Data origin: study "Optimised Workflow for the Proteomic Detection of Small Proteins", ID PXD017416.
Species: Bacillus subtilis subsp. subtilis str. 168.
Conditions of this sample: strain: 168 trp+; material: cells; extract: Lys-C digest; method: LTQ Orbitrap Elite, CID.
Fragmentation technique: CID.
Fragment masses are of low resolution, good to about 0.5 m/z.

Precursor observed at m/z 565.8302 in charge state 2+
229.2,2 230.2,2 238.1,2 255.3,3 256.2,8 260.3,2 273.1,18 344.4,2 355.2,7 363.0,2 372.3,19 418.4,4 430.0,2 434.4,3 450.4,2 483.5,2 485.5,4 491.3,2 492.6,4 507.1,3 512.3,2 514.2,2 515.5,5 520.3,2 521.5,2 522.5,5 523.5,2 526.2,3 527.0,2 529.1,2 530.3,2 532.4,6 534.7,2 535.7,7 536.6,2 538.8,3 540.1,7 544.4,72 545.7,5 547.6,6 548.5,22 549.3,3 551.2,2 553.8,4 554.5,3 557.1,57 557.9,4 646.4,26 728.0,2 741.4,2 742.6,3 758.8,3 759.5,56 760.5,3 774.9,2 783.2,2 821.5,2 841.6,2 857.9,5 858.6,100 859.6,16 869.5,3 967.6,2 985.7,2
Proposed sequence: (+43.01)-TKVLNNGTLK, probability 0.50; or TK(+43.01)VLNNGTLK, probability 0.40
These differ only in where the modification sits.
Protein: Pyruvate kinase (pyk, P80885)
Position in protein: 144-153
Neutral mass: 1129.646 Da
Fragment ions (first sequence): 255.3: b(2)-H2O | 256.2: b(2)-NH3 | 260.3: y(2) | 273.1: b(2) | 355.2: b(3)-NH3 | 372.3: b(3) | 418.4: y(4) | 430.0: y(8)^2+ | 485.5: b(4) | 532.4: y(5) | 557.1: p-H2O^2+ | 646.4: y(6) | 759.5: y(7) | 760.5: y(7) M+1 | 841.6: y(8)-NH3 | 858.6: y(8) | 859.6: y(8) M+1 | 967.6: b(9)-NH3